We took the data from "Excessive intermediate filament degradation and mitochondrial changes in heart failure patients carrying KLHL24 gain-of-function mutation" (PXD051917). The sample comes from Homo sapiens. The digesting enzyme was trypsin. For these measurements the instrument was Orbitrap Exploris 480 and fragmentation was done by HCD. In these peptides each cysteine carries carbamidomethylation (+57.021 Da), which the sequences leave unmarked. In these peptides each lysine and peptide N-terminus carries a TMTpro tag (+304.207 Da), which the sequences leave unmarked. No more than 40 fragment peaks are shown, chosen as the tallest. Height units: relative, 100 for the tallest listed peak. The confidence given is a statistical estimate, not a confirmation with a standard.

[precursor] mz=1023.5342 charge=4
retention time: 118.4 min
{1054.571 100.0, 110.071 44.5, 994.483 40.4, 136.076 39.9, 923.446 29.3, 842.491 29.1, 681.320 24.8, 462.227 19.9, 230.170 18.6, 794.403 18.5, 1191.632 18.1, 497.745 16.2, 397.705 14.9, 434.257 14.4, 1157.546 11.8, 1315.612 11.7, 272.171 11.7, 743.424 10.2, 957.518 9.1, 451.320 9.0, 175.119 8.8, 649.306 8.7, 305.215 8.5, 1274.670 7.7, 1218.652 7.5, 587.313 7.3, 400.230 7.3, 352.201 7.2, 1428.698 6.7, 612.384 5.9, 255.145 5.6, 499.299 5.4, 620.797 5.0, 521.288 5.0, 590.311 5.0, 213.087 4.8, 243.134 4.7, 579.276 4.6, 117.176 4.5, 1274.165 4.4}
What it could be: {"ESCLEAYTGIVQGLKGDQENVHPDVMLVQPR": "99%"}
Modified residues: only the fixed ones
Mass error: -0.9 ppm
Matched intensity: 82%
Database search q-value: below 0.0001
Protein's organism: Homo sapiens
Stretches of unproven order: T8-G9, V11-Q12, G13-V21
Fragment annotation:
1054.571: y9
110.071: immonium H
994.483: b6
136.076: immonium Y
923.446: b5
842.491: y7
681.320: b3
794.403: b4
1191.632: y10
434.257: b1
1157.546: b7
1315.612: b9
272.171: y2
743.424: y6
957.518: y8
175.119: y1
305.215: intact tag
1274.670: y20-NH3^2 M+1
1218.652: y19^2
587.313: y10-H2O^2
400.230: y3
1428.698: b10
612.384: y5
255.145: y2-NH3
499.299: y4
521.288: b2
213.087: internal PD
243.134: internal LE
1274.165: y20-NH3^2